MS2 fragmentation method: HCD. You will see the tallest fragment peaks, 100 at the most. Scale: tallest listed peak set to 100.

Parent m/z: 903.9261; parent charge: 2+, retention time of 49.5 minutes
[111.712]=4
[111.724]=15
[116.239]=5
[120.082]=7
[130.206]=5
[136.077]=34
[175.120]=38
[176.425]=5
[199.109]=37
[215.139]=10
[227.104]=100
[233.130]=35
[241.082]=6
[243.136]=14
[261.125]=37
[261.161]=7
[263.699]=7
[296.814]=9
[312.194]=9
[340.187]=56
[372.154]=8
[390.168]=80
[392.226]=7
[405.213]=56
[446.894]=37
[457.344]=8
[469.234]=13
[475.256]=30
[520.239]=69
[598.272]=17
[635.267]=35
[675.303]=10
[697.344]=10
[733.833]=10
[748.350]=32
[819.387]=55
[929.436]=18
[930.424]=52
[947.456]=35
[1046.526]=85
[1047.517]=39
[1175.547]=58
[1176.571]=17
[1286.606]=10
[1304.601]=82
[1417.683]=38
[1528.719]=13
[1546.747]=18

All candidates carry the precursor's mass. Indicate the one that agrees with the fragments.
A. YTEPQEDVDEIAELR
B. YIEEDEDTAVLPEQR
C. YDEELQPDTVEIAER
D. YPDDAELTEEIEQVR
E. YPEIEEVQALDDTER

(E)
Totals of matched b and y ions: 1 for A, 1 for B, 2 for C, 3 for D and 14 for E.

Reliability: 99%
Annotation:
y1 +R 175.120
y3 +TE 405.213
y4 +D 520.239
y5 +D 635.267
y6 +L 748.350
y7 +A 819.387
y8 +Q 947.456
y9 +V 1046.526
y10 +E 1175.547
y11 +E 1304.601
y12 +I 1417.683
y13 +E 1546.747
b2 +YP 261.125
b3 +E 390.168
y8-H2O 929.436
y8-NH3 930.424
y11-H2O 1286.606
y13-H2O 1528.719
b3-H2O 372.154
a2 233.130
internal PE-CO 199.109
internal EI-CO 215.139
internal PE 227.104
internal EI 243.136
internal PEI 340.187
internal PEIE 469.234
internal PEIEE 598.272
internal PEIEEV 697.344
immonium Y 136.077